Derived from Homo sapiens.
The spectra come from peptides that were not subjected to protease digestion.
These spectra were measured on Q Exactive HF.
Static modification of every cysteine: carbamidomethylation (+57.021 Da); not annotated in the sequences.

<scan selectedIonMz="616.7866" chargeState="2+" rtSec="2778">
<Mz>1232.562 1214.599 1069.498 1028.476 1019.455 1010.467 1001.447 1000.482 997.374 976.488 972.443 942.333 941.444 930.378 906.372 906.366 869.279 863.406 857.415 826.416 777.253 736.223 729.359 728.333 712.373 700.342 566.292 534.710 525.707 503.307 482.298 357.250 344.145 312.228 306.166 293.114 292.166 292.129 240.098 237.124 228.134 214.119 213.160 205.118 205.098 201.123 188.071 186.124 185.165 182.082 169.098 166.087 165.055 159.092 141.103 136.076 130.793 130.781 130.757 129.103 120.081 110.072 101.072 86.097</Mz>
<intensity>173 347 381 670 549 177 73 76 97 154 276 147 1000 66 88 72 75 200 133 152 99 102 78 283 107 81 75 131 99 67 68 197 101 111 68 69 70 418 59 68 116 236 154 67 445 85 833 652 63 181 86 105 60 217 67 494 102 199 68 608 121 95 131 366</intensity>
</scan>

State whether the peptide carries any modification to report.
The answer is no.

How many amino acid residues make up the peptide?
It has 10 residues.

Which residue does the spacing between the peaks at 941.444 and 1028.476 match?
The match is serine (S): gap 87.032, residue mass 87.032.

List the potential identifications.
- NVIRNDNDSW (very strong)

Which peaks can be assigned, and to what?
205.098,y1+ +W
292.129,y2+ +S
906.372,y7+
1019.455,y8+ +I
214.119,b2+ +NV
712.373,b6+
826.416,b7+ +N
941.444,b8+ +D
1028.476,b9+ +S
1001.447,y8-H2O+
1010.467,b9-H2O+
186.124,a2+
1000.482,a9+
1232.562,p+
185.165,VI-CO internal
213.160,VI internal
86.097,imm(L/I)
159.092,imm(W)